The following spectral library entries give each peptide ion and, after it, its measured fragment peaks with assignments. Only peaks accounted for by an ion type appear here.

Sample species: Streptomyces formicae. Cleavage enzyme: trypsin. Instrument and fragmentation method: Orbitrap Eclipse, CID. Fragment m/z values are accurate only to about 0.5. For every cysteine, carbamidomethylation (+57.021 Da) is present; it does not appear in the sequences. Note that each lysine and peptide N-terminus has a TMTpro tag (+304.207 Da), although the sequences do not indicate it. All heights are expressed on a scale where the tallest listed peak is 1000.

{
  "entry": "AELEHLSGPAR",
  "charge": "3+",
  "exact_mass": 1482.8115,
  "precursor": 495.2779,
  "ms2": [[884.5,12,"b5"],[748.5,65,"b4 iso1"],[747.5,364,"b4"],[737.4,53,"y7"],[655.3,31,"b10^2"],[619.5,13,"b3 iso1"],[618.3,97,"b3"],[601.3,68,"y6 iso1"],[600.4,346,"y6"],[571.3,30,"b8^2"],[542.8,119,"b7^2"],[506.4,11,"b2 iso1"],[505.2,97,"b2"],[499.2,21,"b6^2"],[489.3,191,"p-H2O^3"],[488.2,91,"y5 iso1"],[487.2,616,"y5"],[442.7,1000,"b5^2"],[400.3,134,"y4"],[369.1,261,"y7^2"],[360.3,38,"y7-H2O^2"],[343.2,30,"y3"]]
}
Confidence: near certain

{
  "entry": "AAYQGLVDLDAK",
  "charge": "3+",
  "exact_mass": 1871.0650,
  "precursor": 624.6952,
  "ms2": [[1123.6,61,"b8 iso1"],[1122.6,131,"b8"],[1007.6,93,"b7"],[964.6,23,"y6"],[909.6,38,"b6 iso1"],[908.4,170,"b6"],[866.4,40,"y5 iso1"],[865.5,158,"y5"],[750.5,55,"y4"],[738.4,63,"b4"],[711.5,1000,"b11^2"],[675.8,265,"b10^2"],[638.3,70,"y3 iso1"],[637.4,468,"y3"],[561.8,644,"b8^2"],[523.4,68,"y2 iso1"],[522.4,415,"y2"],[504.3,793,"b7^2"],[454.7,428,"b6^2"],[452.3,123,"y1 iso1"],[451.3,804,"y1"]]
}
Confidence: near certain